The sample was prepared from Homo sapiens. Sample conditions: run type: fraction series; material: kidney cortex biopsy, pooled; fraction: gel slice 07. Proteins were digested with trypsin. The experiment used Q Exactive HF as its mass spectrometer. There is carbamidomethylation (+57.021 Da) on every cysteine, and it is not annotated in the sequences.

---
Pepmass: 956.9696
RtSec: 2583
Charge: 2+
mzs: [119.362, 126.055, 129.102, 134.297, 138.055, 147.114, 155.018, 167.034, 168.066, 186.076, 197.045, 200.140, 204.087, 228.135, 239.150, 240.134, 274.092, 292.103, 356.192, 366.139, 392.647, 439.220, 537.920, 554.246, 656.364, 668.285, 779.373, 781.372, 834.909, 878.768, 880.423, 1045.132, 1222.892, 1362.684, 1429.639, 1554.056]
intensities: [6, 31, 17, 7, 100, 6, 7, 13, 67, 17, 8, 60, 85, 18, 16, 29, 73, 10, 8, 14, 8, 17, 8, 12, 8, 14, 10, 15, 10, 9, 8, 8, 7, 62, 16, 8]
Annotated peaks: y1-18 (129.102), y1 (147.114), a2 (200.140), b2 (228.135), b3 (356.192), y3 (439.220), y4 (554.246), y5 (668.285), y13^2 (779.373), y6 (781.372), y12 (1429.639)
Best hit: NIQKGDYDVVINDYEK [firm]
Modified residues: none
Molecular formula: C84H129N21O30
Theoretical neutral mass: 1911.9214 Da
Precursor mass error: +1.7 ppm
Explained intensity: 24%
Backbone bonds with an ion: 8 of 15
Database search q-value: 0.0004
Protein match: Exocyst complex component 2 (EXOC2, Q96KP1)
Order not fixed by the main ion series: N1-I2, G5-V10, Y14-E15